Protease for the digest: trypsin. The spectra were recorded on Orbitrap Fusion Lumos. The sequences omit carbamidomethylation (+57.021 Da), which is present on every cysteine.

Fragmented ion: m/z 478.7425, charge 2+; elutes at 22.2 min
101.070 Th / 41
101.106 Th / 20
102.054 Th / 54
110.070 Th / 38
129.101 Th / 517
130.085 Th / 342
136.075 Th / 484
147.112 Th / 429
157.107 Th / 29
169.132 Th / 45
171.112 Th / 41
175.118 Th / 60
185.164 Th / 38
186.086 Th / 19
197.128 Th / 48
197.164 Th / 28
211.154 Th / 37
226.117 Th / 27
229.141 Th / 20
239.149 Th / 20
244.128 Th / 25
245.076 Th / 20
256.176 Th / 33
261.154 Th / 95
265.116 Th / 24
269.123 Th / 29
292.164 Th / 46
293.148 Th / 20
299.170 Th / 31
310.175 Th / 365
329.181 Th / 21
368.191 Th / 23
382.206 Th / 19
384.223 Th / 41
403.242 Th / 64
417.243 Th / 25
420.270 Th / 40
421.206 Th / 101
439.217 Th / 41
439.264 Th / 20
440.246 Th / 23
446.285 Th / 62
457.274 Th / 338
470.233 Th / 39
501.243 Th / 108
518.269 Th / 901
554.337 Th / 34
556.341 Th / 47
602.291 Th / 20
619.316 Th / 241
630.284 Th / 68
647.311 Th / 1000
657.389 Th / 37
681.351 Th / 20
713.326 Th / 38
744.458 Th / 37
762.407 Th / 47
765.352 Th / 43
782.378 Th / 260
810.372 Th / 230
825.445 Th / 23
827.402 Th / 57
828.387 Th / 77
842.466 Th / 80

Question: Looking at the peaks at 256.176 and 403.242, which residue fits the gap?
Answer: The peaks are 147.066 apart, matching phenylalanine (F) with residue mass 147.068.

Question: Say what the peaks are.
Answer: 147.11 y1; 310.18 y2; 439.22 y3; 256.18 b2; 403.24 b3; 518.27 b4; 647.31 b5; 810.37 b6; 129.10 y1-H2O; 130.09 y1-NH3; 292.16 y2-H2O; 293.15 y2-NH3; 421.21 y3-H2O; 239.15 b2-NH3; 501.24 b4-NH3; 630.28 b5-NH3; 619.32 a5; 782.38 a6; 470.23 precursor-NH3(2+); 245.08 int DE; 101.11 imm. K; 102.05 imm. E; 136.08 imm. Y

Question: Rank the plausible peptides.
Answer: RVFDEYK
Confidence in the match: 0.99
Not ruled out: -
Likely co-fragmented peptide: IGQTVPVNK (2+), giving 171.11 b2; 261.15 y2; 299.17 b3; 457.27 y4; 556.34 y5; 657.39 y6; 842.47 y8